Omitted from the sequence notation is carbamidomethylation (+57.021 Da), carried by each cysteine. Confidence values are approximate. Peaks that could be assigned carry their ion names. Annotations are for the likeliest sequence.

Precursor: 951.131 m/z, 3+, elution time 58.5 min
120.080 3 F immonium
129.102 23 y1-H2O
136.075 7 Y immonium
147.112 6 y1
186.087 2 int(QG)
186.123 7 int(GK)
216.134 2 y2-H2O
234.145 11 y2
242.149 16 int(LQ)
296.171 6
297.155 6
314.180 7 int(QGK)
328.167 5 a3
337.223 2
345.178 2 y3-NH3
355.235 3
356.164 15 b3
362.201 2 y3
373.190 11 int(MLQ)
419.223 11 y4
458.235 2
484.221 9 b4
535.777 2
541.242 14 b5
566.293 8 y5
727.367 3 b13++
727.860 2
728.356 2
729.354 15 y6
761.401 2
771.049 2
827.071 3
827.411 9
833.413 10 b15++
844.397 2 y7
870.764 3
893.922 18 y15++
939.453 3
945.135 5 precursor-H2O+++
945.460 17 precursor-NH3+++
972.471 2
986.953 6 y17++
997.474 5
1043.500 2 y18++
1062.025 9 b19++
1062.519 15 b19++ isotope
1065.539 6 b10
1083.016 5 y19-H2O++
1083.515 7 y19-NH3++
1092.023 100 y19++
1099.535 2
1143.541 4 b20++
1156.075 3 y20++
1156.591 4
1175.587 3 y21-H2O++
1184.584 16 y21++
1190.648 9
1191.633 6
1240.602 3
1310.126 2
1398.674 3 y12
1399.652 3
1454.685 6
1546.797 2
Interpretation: [-17.0265]-QMLQGKPLADTMRPDTLQDYFGQSK
Confidence: 99%
Calculated mass: 2850.3681 Da
Explained intensity: 82%
From protein: ATPase WRNIP1 (WRNIP1, Q96S55)
Residues: 220-244
Taxon: Homo sapiens
Observed mass: 2850.371 Da
Residues the ladder does not order: Q1-L3, A9-D10, T11-R13, P14-D15, T16-Q18

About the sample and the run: The sample comes from Homo sapiens. The proteins had been digested by trypsin. Ion dissociation was performed by HCD.